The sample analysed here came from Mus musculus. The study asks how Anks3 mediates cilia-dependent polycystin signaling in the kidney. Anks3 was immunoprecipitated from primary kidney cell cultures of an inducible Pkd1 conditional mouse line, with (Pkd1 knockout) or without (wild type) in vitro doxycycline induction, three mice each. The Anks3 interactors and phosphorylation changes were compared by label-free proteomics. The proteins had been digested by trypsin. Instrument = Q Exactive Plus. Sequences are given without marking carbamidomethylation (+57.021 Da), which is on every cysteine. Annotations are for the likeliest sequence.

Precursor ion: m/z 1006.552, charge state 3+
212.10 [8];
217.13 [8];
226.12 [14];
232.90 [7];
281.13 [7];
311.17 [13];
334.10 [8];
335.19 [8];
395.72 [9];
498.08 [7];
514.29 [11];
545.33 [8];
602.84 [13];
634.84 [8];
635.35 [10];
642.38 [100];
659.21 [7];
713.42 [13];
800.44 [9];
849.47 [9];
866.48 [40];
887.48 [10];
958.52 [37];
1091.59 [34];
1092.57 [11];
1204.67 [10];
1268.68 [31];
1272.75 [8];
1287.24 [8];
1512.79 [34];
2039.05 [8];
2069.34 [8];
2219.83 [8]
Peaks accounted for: 335.19 y(3)+ | 545.33 y(5)+ | 642.38 y(6)+ | 713.42 y(7)+ | 800.44 y(8)+ | 887.48 y(9)+ | 958.52 y(10)+ | 1268.68 y(13)+ | 634.84 y(13)++ | 1512.79 y(15)+ | 866.48 b(9)+ | 1091.59 b(11)+ | 1204.67 b(12)+ | 212.10 int(PN) | 226.12 int(PQ) | 311.17 int(PNV)
Sequence: LPMVAGPLSPQLLTSPFPNVASSAPPLTSK
Match confidence: 90%
Calculated monoisotopic mass: 3016.6307 Da; Bonds covered: 12 of 29; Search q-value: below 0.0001; From protein: POZ (BTB) and AT hook-containing zinc finger 1 (Patz1, Q5NBY9); Residues: 235-264; Organism: Mus musculus